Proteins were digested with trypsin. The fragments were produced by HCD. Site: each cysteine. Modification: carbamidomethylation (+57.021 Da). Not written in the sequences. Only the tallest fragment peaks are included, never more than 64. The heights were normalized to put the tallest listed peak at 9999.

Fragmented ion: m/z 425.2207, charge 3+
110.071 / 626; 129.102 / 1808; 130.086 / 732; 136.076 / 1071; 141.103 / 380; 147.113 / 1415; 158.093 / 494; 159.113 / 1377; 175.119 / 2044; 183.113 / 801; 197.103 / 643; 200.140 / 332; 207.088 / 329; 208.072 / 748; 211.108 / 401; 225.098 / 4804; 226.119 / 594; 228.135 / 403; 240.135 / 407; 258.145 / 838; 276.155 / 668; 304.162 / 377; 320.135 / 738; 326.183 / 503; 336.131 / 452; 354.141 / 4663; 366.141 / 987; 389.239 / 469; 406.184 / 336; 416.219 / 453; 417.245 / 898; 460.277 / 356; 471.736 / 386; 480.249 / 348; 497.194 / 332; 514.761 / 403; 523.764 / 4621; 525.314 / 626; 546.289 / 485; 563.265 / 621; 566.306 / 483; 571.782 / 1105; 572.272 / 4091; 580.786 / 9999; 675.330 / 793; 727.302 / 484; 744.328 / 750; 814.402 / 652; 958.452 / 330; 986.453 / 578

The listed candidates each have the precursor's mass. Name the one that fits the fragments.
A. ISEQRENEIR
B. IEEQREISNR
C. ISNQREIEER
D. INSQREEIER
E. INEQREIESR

Candidate D. Matches (b and y ions) = 4 for A, 2 for B, 7 for C, 10 for D and 4 for E.

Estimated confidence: almost certain
Fragment assignments:
* 175.119 = y1
* 304.162 = y2
* 417.245 = y3
* 546.289 = y4
* 675.330 = y5
* 416.219 = y6²⁺
* 480.249 = y7²⁺
* 523.764 = y8²⁺
* 580.786 = y9²⁺
* 228.135 = b2
* 158.093 = y1-NH3
* 814.402 = y6-NH3
* 471.736 = y7-NH3²⁺
* 514.761 = y8-H2O²⁺
* 571.782 = y9-H2O²⁺
* 572.272 = y9-NH3²⁺
* 211.108 = b2-NH3
* 200.140 = a2